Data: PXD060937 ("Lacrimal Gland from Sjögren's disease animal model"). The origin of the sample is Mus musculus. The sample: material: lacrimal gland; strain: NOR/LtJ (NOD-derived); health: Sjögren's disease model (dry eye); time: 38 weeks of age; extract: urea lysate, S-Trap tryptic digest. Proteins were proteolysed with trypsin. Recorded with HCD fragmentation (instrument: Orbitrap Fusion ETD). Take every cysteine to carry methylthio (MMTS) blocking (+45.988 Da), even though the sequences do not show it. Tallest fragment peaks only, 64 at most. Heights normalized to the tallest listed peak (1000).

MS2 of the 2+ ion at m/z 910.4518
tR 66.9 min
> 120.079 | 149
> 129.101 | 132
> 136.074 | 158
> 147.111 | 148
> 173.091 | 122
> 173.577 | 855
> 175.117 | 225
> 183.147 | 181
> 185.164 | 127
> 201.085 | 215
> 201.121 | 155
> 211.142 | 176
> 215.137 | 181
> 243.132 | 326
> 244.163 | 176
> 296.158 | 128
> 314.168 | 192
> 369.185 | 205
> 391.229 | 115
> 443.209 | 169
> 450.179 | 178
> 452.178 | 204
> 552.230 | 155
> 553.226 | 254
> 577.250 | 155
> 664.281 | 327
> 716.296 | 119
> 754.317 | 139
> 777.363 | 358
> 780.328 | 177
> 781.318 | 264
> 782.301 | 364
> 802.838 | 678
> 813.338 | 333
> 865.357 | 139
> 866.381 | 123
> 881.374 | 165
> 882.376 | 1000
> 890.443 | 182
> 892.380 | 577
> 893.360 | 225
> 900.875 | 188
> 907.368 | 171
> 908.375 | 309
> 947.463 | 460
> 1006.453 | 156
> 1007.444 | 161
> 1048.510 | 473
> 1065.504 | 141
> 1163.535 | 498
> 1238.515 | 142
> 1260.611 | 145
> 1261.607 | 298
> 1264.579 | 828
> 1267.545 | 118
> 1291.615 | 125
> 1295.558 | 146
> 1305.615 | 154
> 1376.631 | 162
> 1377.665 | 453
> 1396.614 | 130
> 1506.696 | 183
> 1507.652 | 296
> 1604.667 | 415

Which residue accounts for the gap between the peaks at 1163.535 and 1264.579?
The gap comes to 101.044. The residue that fits is threonine (T), residue mass 101.048.

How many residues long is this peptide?
17 amino acid residues.

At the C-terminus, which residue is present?
Residue: arginine (R).

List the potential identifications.
EALELTDTGLLSGSEER
ID confidence: 99%
Not ruled out: nothing close

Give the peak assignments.
175.117: y1+
577.250: y5+
664.281: y6+
777.363: y7+
890.443: y8+
947.463: y9+
1048.510: y10+
1163.535: y11+
1264.579: y12+
1377.665: y13+
1506.696: y14+
201.085: b2+
314.168: b3+
443.209: b4+
296.158: b3-H2O+
173.091: a2+

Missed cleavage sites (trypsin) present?
There are none.

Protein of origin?
Cytoplasmic dynein 1 heavy chain 1 (Dync1h1, Q9JHU4), residues 1300 to 1316.

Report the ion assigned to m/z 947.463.
m/z 947.463 corresponds to y9+, i.e. the last 9 residues (GLLSGSEER), charge 1+.

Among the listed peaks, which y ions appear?
y1, y5, y6, y7, y8, y9, y10, y11, y12, y13 and y14.